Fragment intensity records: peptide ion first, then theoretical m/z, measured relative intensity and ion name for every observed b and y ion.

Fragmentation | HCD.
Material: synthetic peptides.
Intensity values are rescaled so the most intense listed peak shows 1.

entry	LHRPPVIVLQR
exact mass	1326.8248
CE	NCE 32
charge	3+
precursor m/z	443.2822
175.119|0.26 "y1"
204.129|0.01 "b3^2"
208.634|0.02 "y3^2"
251.150|0.19 "b2"
252.656|0.10 "b4^2"
258.169|0.02 "y4^2"
301.182|0.30 "b5^2"
303.178|0.20 "y2"
314.711|0.01 "y5^2"
350.716|0.44 "b6^2"
407.251|0.25 "b3"
407.258|0.25 "b7^2"
412.771|0.03 "y7^2"
416.262|0.73 "y3"
456.793|0.06 "b8^2"
461.298|0.12 "y8^2"
504.304|0.07 "b4"
513.335|0.01 "b9^2"
515.330|1.00 "y4"
539.348|0.65 "y9^2"
607.878|0.86 "y10^2"
628.414|0.67 "y5"
700.425|0.45 "b6"
727.482|0.07 "y6"
813.509|0.14 "b7"
824.535|0.06 "y7"
912.578|0.04 "b8"
921.588|0.21 "y8"
1025.662|0.01 "b9"

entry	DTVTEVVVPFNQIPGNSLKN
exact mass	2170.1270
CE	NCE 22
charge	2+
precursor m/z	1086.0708
261.156|0.05 "y2"
316.150|0.02 "b3"
374.240|0.03 "y3"
417.198|0.03 "b4"
461.272|0.04 "y4"
546.241|0.10 "b5"
632.336|0.01 "y6"
645.309|0.36 "b6"
664.852|0.02 "y12^2"
714.386|0.02 "y13^2"
729.389|1.00 "y7"
744.377|0.66 "b7"
813.454|0.01 "y15^2"
842.473|0.06 "y8"
843.446|0.67 "b8"
877.975|0.01 "y16^2"
928.499|0.03 "y17^2"
970.532|0.02 "y9"
1084.575|0.03 "y10"
1087.567|0.02 "b10"
1231.643|0.01 "y11"
1328.696|0.87 "y12"
1329.668|0.27 "b12"
1427.764|0.12 "y13"
1442.753|0.09 "b13"
1526.833|0.03 "y14"

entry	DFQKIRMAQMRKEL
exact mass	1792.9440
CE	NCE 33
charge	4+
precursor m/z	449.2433
132.102|1.00 "y1"
263.103|0.26 "b2"
388.211|0.09 "y9^3"
391.161|0.05 "b3"
394.724|0.11 "b6^2"
402.723|0.03 "y6^2"
425.906|0.27 "y10^3"
438.242|0.17 "y7^2"
468.604|0.73 "y11^3"
503.762|0.08 "y8^2"
511.290|0.58 "y12^3"
511.943|0.25 "b12^3"
554.957|0.27 "b13^3"
560.313|0.34 "y13^3"
581.813|0.48 "y9^2"
638.355|0.53 "y10^2"
676.381|0.12 "y5"
702.402|0.33 "y11^2"
766.432|0.09 "y12^2"
804.440|0.09 "y6"

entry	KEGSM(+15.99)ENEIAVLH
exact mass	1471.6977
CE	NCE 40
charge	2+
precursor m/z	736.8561
156.077|1.00 "y1"
258.145|0.02 "b2"
269.161|0.24 "y2"
315.166|0.01 "b3"
368.229|0.03 "y3"
396.663|0.01 "b7^2"
402.198|0.01 "b4"
439.266|0.04 "y4"
461.185|0.03 "b8^2"
549.234|0.01 "b5"
552.350|0.01 "y5"
678.276|0.02 "b6"
681.393|0.01 "y6"
792.319|0.01 "b7"
921.362|0.07 "b8"
924.479|0.01 "y8"
1034.446|0.02 "b9"
1105.483|0.02 "b10"
1204.551|0.01 "b11"

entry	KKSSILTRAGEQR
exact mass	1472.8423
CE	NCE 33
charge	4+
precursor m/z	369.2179
129.102|0.05 "b2^2"
175.119|0.08 "y1"
216.134|0.01 "b4^2"
257.197|0.01 "b2"
303.178|0.17 "y2"
310.842|0.01 "y8^3"
344.229|0.01 "b3"
358.694|0.04 "y6^2"
409.217|0.71 "y7^2"
431.261|0.03 "b4"
432.220|0.01 "y3"
465.759|1.00 "y8^2"
489.242|0.03 "y4"
522.301|0.04 "y9^2"
544.345|0.03 "b5"
560.279|0.07 "y5"
565.817|0.01 "y10^2"
609.333|0.02 "y11^2"

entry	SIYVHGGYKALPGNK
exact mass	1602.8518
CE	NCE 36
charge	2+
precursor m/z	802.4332
147.113|0.09 "y1"
201.123|0.31 "b2"
261.156|0.15 "y2"
318.177|0.12 "y3"
364.187|0.46 "b3"
415.230|1.00 "y4"
463.255|0.04 "b4"
528.314|0.09 "y5"
571.309|0.27 "y11^2"
599.351|0.08 "y6"
600.314|0.08 "b5"
620.844|0.07 "y12^2"
657.336|0.06 "b6"
702.375|0.03 "y13^2"
714.357|0.06 "b7"
877.420|0.10 "b8"
947.531|0.04 "y9"
1004.552|0.23 "y10"
1076.552|0.07 "b10"
1141.611|0.16 "y11"
1189.636|0.14 "b11"

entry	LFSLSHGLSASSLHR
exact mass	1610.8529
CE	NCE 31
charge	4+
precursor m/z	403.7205
156.593|0.10 "y2^2"
175.119|0.45 "y1"
213.135|0.12 "y3^2"
256.651|0.20 "y4^2"
261.160|0.19 "b2"
300.167|0.36 "y5^2"
312.178|0.74 "y2"
335.685|0.11 "y6^2"
355.525|0.13 "y10^3"
379.201|0.18 "y7^2"
384.535|0.15 "y11^3"
425.262|0.42 "y3"
451.241|0.24 "y13^3"
512.294|0.81 "y4"
532.783|0.65 "y10^2"
576.299|0.44 "y11^2"
599.326|1.00 "y5"
632.841|0.23 "y12^2"
670.363|0.33 "y6"
676.357|0.61 "y13^2"
757.395|0.48 "y7"
870.479|0.13 "y8"
927.501|0.70 "y9"

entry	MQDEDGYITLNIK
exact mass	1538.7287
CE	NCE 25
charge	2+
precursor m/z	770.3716
147.113|0.13 "y1"
260.106|0.57 "b2"
260.197|0.11 "y2"
374.240|0.18 "y3"
375.133|0.22 "b3"
487.324|0.13 "y4"
504.176|0.08 "b4"
588.372|0.38 "y5"
619.203|0.10 "b5"
701.456|0.28 "y6"
704.851|0.12 "y12^2"
839.288|0.05 "b7"
864.519|0.10 "y7"
921.540|0.33 "y8"
952.372|0.05 "b8"
1036.567|0.32 "y9"
1053.419|0.02 "b9"
1165.610|0.22 "y10"
1280.637|1.00 "y11"
1393.630|0.01 "b12"
1408.695|0.06 "y12"

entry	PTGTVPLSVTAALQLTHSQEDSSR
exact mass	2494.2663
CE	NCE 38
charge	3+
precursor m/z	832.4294
175.119|0.96 "y1"
199.108|1.00 "b2"
256.129|0.51 "b3"
262.151|0.12 "y2"
349.183|0.58 "y3"
357.177|0.72 "b4"
456.245|0.23 "b5"
464.210|0.19 "y4"
808.343|0.40 "y7"
945.402|0.34 "y8"
1020.521|0.20 "y19^2"
1046.450|0.39 "y9"
1159.534|0.31 "y10"
1287.592|0.31 "y11"
1400.676|0.23 "y12"
1471.714|0.32 "y13"

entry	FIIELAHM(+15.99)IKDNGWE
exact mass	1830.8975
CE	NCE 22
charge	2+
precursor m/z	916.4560
261.160|0.79 "b2"
334.140|0.30 "y2"
374.244|0.33 "b3"
391.161|0.20 "y3"
503.286|0.75 "b4"
616.370|0.24 "b5"
620.231|0.16 "y5"
665.316|0.27 "y11^2"
687.408|0.30 "b6"
721.379|0.25 "b12^2"
748.326|0.46 "y6"
749.890|0.20 "b13^2"
786.380|0.64 "y13^2"
824.466|0.25 "b7"
842.922|0.43 "y14^2"
842.929|0.43 "b14^2"
861.410|0.17 "y7"
971.502|0.40 "b8"
1008.445|0.20 "y8"
1084.586|1.00 "b9"
1145.504|0.50 "y9"
1212.681|0.50 "b10"
1216.542|0.33 "y10"
1327.708|0.32 "b11"
1441.751|0.18 "b12"
1498.772|0.18 "b13"

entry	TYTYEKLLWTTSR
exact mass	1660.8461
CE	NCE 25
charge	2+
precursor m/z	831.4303
175.119|0.06 "y1"
262.151|0.06 "y2"
265.118|0.24 "b2"
363.199|0.08 "y3"
366.166|0.18 "b3"
464.246|0.29 "y4"
502.798|0.02 "y8^2"
529.229|0.05 "b4"
567.319|0.05 "y9^2"
648.851|0.23 "y10^2"
650.326|0.67 "y5"
650.335|0.67 "b10^2"
658.272|0.16 "b5"
699.375|1.00 "y11^2"
763.410|0.59 "y6"
780.906|0.09 "y12^2"
786.367|0.12 "b6"
876.494|0.68 "y7"
899.451|0.38 "b7"
1004.589|0.46 "y8"
1012.535|0.31 "b8"
1133.631|0.32 "y9"
1198.614|0.09 "b9"
1296.695|0.18 "y10"
1299.662|0.02 "b10"
1397.742|0.19 "y11"